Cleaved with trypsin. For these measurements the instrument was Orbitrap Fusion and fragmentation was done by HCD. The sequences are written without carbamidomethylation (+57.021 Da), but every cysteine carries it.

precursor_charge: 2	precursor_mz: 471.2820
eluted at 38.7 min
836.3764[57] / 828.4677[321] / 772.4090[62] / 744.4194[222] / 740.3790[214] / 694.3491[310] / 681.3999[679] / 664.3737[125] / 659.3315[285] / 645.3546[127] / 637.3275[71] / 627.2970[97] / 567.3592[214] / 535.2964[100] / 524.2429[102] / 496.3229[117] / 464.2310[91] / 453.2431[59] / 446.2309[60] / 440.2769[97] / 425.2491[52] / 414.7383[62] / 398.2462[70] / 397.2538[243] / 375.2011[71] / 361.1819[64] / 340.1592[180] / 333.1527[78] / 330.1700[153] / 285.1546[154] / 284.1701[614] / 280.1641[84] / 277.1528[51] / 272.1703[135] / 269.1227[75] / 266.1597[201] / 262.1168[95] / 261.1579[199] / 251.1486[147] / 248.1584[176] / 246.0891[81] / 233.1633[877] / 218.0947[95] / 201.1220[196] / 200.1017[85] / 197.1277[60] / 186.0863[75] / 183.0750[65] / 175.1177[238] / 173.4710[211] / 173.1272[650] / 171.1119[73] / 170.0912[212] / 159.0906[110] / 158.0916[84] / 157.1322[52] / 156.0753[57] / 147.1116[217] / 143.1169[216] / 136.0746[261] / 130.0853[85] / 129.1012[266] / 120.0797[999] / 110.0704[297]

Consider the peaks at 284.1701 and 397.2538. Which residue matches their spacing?
Gap of 113.0837 observed, consistent with residue mass 113.0841 for leucine or isoleucine (L/I).

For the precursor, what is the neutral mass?
940.549 Da, where the mass equals 2 times (m/z − 1.00728).

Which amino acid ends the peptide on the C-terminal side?
Lysine [K].

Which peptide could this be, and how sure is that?
- LFNAVIHK 99%

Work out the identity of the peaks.
147.11 is y1; 284.17 is y2; 397.25 is y3; 496.32 is y4; 567.36 is y5; 681.40 is y6; 828.47 is y7; 414.74 is y7++; 261.16 is b2; 375.20 is b3; 129.10 is y1-H2O; 130.09 is y1-NH3; 266.16 is y2-H2O; 664.37 is y6-NH3; 233.16 is a2; 143.12 is internal AV-CO; 158.09 is internal NA-CO; 171.11 is internal AV; 186.09 is internal NA; 251.15 is internal IH; 262.12 is internal FN; 285.15 is internal NAV; 333.15 is internal FNA; 110.07 is immonium H; 120.08 is immonium F
Looks chimeric with: NMGLYGER/2 at m/z 470.22, with 175.12 is y1; 246.09 is b2; 361.18 is y3; 524.24 is y4; 637.33 is y5; 694.35 is y6